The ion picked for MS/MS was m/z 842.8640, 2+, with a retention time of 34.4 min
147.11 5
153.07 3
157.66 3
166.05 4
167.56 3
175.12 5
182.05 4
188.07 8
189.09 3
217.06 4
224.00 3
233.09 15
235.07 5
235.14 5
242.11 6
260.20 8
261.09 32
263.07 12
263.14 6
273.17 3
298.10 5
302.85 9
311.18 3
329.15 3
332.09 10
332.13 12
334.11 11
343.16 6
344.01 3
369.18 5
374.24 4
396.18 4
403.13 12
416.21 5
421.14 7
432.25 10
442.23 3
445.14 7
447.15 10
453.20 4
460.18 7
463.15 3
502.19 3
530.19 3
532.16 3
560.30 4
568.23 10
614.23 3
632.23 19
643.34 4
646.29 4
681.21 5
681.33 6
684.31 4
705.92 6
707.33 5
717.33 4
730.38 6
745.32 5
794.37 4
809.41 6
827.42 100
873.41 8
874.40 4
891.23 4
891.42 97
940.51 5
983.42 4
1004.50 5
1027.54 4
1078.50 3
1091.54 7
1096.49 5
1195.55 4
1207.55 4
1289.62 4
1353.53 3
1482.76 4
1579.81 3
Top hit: MEADM[+15.9949]SIPSM[+15.9949]QGDLK, probability 0.99
Modified residues: oxidation on M5 and oxidation on M10
Formula: C67H113N17O27S3
Calculated mass: 1683.7154 Da
Error: -1.2 ppm
Matched intensity: 59%
Bonds covered: 10 of 14
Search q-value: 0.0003
Source protein: Protein AHNAK2 (AHNAK2, Q8IVF2)
Species: Homo sapiens
Observed mass: 1683.713 Da
Order taken from the database: M1-E2, S6-I7, S9-M10, G12-D13
Peak labels:
mz,ion
147.11,y1
260.20,y2
432.25,y4
560.30,y5
794.37,y7
891.42,y8
1091.54,y10
261.09,b2
332.13,b3
447.15,b4
643.34,y6-64
730.38,y7-64
827.42,y8-64
873.41,y8-18
874.40,y8-17
940.51,y9-64
1027.54,y10-64
530.19,b5-64
233.09,a2
334.11,int(ADM[+15.9949])
421.14,int(ADM[+15.9949]S)
460.18,int(PSM[+15.9949]Q)
463.15,int(EADM[+15.9949])
632.23,int(PSM[+15.9949]QGD)

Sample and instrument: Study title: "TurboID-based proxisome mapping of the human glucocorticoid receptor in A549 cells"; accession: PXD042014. Sample species: Homo sapiens. Experimental condition: strain: A549; material: cells; extract: streptavidin pull-down of biotinylated proteins. Cleaved with trypsin. The spectra come from Q Exactive HF, and fragmentation was by HCD.